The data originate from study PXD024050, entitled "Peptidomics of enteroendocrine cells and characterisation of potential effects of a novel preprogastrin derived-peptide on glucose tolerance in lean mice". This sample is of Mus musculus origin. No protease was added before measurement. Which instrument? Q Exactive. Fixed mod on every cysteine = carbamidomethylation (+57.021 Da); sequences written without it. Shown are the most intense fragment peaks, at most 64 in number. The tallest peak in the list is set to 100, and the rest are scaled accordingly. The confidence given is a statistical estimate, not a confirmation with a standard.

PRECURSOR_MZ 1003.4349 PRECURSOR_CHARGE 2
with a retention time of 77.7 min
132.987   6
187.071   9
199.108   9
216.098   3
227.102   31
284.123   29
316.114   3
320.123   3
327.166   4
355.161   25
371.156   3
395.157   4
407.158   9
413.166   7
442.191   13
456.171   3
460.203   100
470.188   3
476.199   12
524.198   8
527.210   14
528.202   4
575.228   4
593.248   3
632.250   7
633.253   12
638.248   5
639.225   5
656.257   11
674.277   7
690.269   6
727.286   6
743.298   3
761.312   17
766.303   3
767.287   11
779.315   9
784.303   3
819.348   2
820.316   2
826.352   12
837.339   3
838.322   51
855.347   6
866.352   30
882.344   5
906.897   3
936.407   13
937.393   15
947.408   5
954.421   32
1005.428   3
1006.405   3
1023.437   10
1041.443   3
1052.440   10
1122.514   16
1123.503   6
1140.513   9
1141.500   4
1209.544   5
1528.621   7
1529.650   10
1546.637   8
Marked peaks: {"y(5)": 460.203, "y(6)": 575.228, "y(7)": 632.250, "y(8)": 779.315, "y(9)": 866.352, "y(11)": 1052.440, "b(6)": 656.257, "b(7)": 784.303, "b(8)": 855.347, "b(9)": 954.421, "b(10)": 1041.443, "b(11)": 1140.513, "b(15)": 1546.637, "y(3)-H2O": 216.098, "y(5)-H2O": 442.191, "y(8)-H2O": 761.312, "y(10)-H2O": 947.408, "b(4)-NH3": 395.157, "b(5)-NH3": 524.198, "b(6)-H2O": 638.248, "b(6)-NH3": 639.225, "b(7)-H2O": 766.303, "b(7)-NH3": 767.287, "b(8)-H2O": 837.339, "b(8)-NH3": 838.322, "b(9)-H2O": 936.407, "b(9)-NH3": 937.393, "b(10)-H2O": 1023.437, "b(11)-H2O": 1122.514, "b(11)-NH3": 1123.503, "b(12)-H2O": 1209.544, "b(15)-NH3": 1529.650, "internal-GE": 187.071, "internal-PE-CO": 199.108, "internal-PE": 227.102, "internal-PGE": 284.123, "internal-GEE": 316.114, "internal-FGD": 320.123, "internal-PEGA": 355.161, "internal-SFGD": 407.158, "internal-PGEE": 413.166}
Interpretation: QPGEEDQAVSVSFGDPEGAS, more likely than not, 80%; alternatively QPGEEDQAVSVSFGDPEGSA, less likely, 20%
Another sequence also explains some of the peaks.
Neutral mass: 2004.855 Da